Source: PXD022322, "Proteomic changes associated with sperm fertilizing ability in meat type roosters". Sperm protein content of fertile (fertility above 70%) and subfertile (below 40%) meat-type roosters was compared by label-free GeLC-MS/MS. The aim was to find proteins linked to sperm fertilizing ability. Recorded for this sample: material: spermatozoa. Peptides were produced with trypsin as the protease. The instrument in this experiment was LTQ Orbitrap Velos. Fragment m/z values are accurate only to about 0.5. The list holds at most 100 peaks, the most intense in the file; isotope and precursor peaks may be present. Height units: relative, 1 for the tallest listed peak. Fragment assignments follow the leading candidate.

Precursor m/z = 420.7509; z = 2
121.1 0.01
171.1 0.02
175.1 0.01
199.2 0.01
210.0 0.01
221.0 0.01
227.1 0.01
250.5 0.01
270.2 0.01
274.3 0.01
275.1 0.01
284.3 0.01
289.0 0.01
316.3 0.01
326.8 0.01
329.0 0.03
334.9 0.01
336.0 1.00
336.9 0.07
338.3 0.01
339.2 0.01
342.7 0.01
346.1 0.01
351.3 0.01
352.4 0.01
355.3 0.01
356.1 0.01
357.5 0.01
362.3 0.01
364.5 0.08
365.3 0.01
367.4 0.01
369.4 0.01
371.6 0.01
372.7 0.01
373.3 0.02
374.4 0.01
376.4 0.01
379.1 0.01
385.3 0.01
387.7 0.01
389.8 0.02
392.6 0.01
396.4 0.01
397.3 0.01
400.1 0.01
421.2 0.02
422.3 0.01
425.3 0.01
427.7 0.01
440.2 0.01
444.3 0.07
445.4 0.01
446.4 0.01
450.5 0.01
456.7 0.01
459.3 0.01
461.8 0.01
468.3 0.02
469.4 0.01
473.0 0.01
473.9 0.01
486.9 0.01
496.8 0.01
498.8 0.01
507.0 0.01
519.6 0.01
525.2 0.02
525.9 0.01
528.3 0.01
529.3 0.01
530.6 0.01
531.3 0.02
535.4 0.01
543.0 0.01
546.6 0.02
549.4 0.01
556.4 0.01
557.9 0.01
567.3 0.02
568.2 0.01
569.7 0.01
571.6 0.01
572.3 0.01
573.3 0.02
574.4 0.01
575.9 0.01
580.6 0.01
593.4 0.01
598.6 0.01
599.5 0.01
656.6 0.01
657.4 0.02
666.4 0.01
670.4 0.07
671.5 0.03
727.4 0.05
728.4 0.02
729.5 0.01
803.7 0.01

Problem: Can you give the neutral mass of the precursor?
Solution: The expression (m/z − 1.00728) × 2 evaluates to 839.487 Da.

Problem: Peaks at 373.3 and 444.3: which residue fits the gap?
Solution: Peak-to-peak difference 71.0; matches alanine (A), residue mass 71.0.

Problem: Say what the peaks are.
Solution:
* 373.3 = y(3)
* 444.3 = y(4)
* 670.4 = y(6)
* 336.0 = y(6)++
* 727.4 = y(7)
* 364.5 = y(7)++
* 468.3 = b(5)
* 445.4 = y(4) 13C
* 469.4 = b(5) 13C
* 671.5 = y(6) 13C
* 728.4 = y(7) 13C

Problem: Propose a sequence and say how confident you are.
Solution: LGPEAVVR, confident, 99%

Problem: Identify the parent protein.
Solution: Acrosin (ACR, A0A1D5NYZ9), residues 117 to 124.

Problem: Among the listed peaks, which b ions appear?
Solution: b5.